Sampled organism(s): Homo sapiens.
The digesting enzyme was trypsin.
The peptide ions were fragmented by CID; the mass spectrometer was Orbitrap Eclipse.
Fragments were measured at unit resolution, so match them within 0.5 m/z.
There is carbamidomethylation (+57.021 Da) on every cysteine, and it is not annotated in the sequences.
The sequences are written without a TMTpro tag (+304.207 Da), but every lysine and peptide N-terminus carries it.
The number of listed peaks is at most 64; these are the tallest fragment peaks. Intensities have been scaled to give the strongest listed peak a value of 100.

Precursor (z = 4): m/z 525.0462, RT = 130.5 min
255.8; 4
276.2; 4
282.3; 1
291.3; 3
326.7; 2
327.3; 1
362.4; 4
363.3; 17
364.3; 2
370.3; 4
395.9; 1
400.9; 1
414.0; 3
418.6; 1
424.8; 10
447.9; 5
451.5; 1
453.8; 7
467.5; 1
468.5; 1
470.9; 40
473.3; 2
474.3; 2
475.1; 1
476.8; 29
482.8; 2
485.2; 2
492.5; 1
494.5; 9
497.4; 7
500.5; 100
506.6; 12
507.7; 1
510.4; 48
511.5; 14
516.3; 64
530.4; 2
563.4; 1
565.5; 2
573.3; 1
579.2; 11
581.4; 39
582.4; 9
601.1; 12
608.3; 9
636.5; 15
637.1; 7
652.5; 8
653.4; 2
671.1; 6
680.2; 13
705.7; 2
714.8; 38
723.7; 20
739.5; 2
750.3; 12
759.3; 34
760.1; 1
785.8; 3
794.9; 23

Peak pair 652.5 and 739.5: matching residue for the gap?
Gap 87.0: serine (S), residue mass 87.0.

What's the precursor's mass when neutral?
2096.156 Da, from (m/z − 1.00728) × 4.

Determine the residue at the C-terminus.
R, that is, arginine.

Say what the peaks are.
276.2 y2, 363.3 y3, 510.4 y4, 255.8 y4^2, 581.4 y5, 291.3 y5^2, 652.5 y6, 326.7 y6^2, 739.5 y7, 370.3 y7^2, 414.0 y8^2, 473.3 b5^2, 565.5 b7^2, 601.1 b8^2, 636.5 b9^2, 680.2 b10^2, 723.7 b11^2, 759.3 b12^2, 794.9 b13^2, 714.8 b11-18^2, 364.3 y3 iso1, 511.5 y4 iso1, 582.4 y5 iso1, 653.4 y6 iso1

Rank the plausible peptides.
LLREELAAASSAAFSTR
ID confidence: 0.99
Runners-up: n/a

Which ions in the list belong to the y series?
y2, y3, y4, y5, y6, y7 and y8.